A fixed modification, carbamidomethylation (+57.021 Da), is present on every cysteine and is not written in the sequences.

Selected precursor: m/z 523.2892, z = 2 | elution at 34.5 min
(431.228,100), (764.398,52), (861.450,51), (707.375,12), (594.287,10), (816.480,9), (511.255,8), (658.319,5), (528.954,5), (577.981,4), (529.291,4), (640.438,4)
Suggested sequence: AIPGLNEFGK, probability 90%
PTMs: none | Chemical formula: C48H76N12O14 | Monoisotopic mass: 1044.5604 Da | Precursor error: +3.3 ppm
Peaks accounted for:
431.228,y8 2+
511.255,int. PGLNE
594.287,y5
658.319,int. PGLNEF
707.375,y6
764.398,y7
861.450,y8

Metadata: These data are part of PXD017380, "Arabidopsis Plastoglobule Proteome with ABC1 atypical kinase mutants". The biological source of the sample is Arabidopsis thaliana. Recorded for this sample: strain: Col-0; time: 2.5 weeks growth; medium: soil, 16 hour photoperiod. Peptides were generated by digestion with trypsin. Measurements were performed with Q Exactive as the instrument.